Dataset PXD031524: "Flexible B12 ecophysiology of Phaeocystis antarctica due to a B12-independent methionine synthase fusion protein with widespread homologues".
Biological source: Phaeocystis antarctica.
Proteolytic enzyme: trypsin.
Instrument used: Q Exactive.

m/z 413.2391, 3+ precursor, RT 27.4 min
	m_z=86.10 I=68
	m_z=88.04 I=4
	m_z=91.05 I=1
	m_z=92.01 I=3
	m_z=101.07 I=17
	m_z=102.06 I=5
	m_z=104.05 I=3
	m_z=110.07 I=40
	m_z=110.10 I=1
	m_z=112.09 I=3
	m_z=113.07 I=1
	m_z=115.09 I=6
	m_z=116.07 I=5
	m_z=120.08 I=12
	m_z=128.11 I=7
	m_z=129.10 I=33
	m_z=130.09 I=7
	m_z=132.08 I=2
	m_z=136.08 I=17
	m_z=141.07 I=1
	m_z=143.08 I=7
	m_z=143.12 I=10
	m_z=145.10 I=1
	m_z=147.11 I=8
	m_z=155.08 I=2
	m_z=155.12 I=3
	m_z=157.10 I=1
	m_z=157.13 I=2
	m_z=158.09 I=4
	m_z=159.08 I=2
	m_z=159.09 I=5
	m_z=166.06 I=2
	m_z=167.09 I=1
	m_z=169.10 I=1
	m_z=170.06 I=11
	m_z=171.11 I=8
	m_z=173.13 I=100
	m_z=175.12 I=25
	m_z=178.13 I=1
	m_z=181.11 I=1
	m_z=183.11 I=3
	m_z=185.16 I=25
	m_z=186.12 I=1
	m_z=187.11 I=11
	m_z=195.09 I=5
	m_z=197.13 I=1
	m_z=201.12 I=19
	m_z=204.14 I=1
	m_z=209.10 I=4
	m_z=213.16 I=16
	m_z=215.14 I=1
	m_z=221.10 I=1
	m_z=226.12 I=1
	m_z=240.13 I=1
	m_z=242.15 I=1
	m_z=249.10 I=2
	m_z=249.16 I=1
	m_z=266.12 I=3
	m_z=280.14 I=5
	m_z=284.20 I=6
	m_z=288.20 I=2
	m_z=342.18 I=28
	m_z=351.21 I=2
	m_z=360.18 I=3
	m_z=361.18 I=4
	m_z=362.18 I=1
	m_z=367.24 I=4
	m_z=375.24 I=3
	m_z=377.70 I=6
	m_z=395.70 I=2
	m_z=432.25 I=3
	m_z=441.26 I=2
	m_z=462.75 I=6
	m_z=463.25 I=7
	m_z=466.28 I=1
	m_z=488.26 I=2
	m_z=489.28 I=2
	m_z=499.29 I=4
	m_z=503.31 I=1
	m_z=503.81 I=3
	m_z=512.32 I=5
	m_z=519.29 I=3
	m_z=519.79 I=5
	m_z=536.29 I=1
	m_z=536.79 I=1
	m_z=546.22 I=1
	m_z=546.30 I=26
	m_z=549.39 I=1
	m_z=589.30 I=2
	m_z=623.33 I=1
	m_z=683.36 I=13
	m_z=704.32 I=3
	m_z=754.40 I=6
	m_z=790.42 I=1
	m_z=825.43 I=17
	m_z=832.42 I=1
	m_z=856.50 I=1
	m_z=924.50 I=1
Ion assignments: 175.12 [y1 +R], 288.20 [y2 +I], 375.24 [y3 +S], 546.30 [y5 +GN], 683.36 [y6 +H], 342.18 [y6^2], 754.40 [y7 +A], 377.70 [y7^2], 825.43 [y8 +A], 924.50 [y9 +V], 462.75 [y9^2], 519.29 [y10^2 +L], 201.12 [b2 +TV], 158.09 [y1-NH3], 183.11 [b2-H2O], 173.13 [a2], 115.09 [AA-CO internal], 143.08 [AA internal], 143.12 [VA-CO internal], 167.09 [HG-CO internal], 171.11 [VA internal], 181.11 [AH-CO internal], 185.16 [VL-CO internal], 195.09 [HG internal], 209.10 [AH internal], 213.16 [VL internal], 242.15 [VAA internal], 266.12 [AHG internal], 280.14 [AAH internal], 284.20 [LVA internal], 86.10 [immonium L/I], 110.07 [immonium H], 112.09 [immonium R-NH3], 463.25 [y9^2 13C]
Top hit: TVLVAAHGNSIR [very strong, 99%]
Mods: none | Theoretical neutral mass: 1236.6939 Da | Mass error: +1.3 ppm | Share of listed intensity explained: 66% | Cleavages seen: 9 of 11 | Source protein: phosphoglycerate mutase (2,3-diphosphoglycerate-dependent) (PANT1444_LOCUS13652, A0A7S0EV78) | Position in protein: 216-227 | Observed mass: 1236.695 Da